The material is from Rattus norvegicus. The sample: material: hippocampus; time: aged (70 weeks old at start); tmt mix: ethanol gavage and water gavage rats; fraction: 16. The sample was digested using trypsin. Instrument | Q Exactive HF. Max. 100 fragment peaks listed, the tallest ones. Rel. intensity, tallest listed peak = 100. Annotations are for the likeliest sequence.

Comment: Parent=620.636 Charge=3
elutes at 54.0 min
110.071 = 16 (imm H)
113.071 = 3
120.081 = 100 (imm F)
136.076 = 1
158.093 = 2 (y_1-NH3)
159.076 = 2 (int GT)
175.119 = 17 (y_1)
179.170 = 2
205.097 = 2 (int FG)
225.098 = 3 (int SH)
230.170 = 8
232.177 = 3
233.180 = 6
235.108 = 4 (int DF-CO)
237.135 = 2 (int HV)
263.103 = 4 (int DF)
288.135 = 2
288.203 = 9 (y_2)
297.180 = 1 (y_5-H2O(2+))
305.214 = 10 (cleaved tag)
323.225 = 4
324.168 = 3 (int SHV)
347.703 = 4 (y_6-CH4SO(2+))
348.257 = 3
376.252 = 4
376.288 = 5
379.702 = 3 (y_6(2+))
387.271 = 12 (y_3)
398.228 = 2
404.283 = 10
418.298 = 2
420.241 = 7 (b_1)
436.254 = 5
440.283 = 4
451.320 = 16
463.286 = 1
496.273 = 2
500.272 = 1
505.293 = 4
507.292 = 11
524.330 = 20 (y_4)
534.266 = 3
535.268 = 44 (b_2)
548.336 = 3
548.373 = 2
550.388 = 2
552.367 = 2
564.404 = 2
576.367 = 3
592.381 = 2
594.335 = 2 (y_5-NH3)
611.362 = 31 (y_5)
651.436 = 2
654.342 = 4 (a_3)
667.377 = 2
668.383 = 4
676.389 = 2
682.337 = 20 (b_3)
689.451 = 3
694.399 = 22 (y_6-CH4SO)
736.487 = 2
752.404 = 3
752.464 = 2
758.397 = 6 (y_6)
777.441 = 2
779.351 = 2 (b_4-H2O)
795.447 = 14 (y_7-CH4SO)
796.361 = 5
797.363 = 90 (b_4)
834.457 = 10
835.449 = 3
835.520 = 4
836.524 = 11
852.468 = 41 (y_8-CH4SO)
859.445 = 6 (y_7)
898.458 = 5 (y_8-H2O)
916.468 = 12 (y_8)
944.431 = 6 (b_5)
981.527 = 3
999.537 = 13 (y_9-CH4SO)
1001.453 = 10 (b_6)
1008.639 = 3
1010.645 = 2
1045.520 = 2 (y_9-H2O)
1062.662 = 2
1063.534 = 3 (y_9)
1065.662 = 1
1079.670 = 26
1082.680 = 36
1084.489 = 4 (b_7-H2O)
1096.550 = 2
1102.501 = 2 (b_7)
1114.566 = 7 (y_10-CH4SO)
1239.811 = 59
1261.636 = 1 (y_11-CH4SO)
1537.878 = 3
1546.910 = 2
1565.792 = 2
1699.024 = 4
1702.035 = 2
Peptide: [TMTpro]-DDFDFGTM[Oxidation]SHVIR (0.99)
PTMs: a TMTpro tag on the N-terminus and oxidation on M8 | Explained intensity: 64% | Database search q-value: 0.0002 | Organism: Rattus norvegicus | Measured neutral mass: 1858.886 Da | Order not fixed by the main ion series: none